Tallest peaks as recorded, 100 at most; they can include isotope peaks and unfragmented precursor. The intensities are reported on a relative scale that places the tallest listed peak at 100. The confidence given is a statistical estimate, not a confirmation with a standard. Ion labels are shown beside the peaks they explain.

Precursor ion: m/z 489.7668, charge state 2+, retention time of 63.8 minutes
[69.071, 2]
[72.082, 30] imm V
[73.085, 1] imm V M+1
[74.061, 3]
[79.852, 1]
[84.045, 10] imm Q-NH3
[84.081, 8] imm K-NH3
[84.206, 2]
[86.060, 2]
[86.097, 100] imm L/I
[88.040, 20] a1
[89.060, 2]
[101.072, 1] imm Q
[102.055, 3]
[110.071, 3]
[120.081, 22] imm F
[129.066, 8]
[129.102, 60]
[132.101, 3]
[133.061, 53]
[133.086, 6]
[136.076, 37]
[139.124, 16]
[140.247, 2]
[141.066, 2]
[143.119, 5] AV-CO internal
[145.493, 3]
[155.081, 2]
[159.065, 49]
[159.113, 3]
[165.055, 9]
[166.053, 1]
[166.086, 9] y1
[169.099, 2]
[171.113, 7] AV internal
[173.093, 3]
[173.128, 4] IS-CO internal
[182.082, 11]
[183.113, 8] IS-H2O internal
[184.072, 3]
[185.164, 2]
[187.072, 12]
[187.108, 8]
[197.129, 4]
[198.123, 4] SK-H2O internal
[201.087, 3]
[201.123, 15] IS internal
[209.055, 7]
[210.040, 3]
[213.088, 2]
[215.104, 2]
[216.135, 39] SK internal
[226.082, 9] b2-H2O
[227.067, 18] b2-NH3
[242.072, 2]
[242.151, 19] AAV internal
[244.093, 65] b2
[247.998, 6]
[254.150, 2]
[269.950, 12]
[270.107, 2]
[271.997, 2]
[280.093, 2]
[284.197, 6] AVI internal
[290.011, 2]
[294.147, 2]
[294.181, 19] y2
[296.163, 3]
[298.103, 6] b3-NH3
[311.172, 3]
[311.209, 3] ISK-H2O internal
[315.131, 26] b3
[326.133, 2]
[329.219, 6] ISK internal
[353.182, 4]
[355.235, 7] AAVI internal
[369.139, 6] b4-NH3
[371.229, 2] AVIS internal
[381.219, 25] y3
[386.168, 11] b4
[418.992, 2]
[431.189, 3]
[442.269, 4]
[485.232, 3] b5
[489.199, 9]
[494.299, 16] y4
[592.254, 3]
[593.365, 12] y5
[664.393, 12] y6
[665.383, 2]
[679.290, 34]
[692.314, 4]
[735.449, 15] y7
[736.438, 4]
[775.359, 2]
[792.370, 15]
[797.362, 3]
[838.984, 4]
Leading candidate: DQAAVISKF
ID confidence: 0.99
Could also be: none close
Chemical formula: C44H71N11O14 | Calculated monoisotopic mass: 977.5182 Da | Mass error: +0.9 ppm | Matched intensity: 55% | Bond coverage: 7 of 8 | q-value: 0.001 | Taxon: Homo sapiens | Precursor neutral mass: 977.519 Da

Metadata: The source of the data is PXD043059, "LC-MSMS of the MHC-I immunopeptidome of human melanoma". Organism: Homo sapiens. Sample conditions: extract: MHC class I immunoprecipitated peptides. No protease step here; the peptides were measured undigested. Source instrument: orbitrap.